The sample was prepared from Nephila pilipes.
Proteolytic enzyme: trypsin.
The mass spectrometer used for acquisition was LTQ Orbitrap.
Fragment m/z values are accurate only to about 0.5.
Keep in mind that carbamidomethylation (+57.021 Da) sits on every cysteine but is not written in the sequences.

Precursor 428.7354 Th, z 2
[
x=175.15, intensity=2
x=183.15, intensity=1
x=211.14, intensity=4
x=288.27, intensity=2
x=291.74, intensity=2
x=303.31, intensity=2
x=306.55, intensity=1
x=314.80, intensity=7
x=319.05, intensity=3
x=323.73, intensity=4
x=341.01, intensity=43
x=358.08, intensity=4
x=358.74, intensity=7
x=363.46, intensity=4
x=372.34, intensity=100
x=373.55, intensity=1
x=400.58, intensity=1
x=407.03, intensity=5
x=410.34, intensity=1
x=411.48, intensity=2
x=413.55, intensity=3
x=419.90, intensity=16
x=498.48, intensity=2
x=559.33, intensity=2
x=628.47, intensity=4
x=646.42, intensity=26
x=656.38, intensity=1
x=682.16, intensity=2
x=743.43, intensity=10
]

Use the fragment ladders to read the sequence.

Precursor record: m/z 428.7354 | charge 2+ | neutral mass 855.456 Da.

y series, C-terminal end first, starting from the mass of water plus a proton (19.018):
y1 175.15: +156.13 = R
y2 303.31: +128.16 = K/Q
y4 559.33: +256.02 = possibly K/Q + K/Q
y5 646.42: +87.09 = S
y6 743.43: +97.01 = P
Subtract the last y ion from the whole peptide (MH+): 113.03 = L/I

Result: LPS<gap 256.02>(K/Q)R, incomplete where a mass is shown. I and L are not distinguished.

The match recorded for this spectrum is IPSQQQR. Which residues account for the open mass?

The gap of 256.02 is QQ, calculated 256.117.
Total: 855.456 Da calculated, 855.456 Da from the precursor.

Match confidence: secure, 99%
Annotation: 175.15 (y1), 183.15 (a2), 211.14 (b2), 303.31 (y2), 314.80 (y5-H2O²⁺), 323.73 (y5²⁺), 372.34 (y6²⁺), 419.90 (p-H2O²⁺), 559.33 (y4), 628.47 (y5-H2O), 646.42 (y5), 743.43 (y6)